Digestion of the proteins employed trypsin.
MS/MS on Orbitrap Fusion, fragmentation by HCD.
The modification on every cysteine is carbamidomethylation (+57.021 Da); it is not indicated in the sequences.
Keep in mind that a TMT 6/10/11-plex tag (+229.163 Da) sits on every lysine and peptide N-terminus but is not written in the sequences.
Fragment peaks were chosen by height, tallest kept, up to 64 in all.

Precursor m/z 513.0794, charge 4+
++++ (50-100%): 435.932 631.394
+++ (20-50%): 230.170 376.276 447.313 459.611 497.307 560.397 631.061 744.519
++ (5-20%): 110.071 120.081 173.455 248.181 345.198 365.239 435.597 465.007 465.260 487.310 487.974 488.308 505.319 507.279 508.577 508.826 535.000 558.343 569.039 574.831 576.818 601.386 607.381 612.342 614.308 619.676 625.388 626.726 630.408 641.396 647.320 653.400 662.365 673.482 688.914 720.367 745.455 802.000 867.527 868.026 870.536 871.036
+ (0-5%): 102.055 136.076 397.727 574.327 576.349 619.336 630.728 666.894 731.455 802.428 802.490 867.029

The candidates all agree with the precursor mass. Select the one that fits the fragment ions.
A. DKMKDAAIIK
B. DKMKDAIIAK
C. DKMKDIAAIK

Select B (DKMKDAIIAK).

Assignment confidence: confident
Marked peaks:
m/z 230.170: intact tag
m/z 345.198: b1
m/z 376.276: y1
m/z 435.932: b5^3
m/z 447.313: y2
m/z 459.611: b6^3
m/z 497.307: b7^3
m/z 508.577: precursor-H2O^4
m/z 508.826: precursor-NH3^4
m/z 535.000: b8^3
m/z 560.397: y3
m/z 569.039: y9^3
m/z 653.400: b5^2
m/z 673.482: y4
m/z 688.914: b6^2
m/z 744.519: y5
m/z 745.455: b7^2
m/z 802.000: b8^2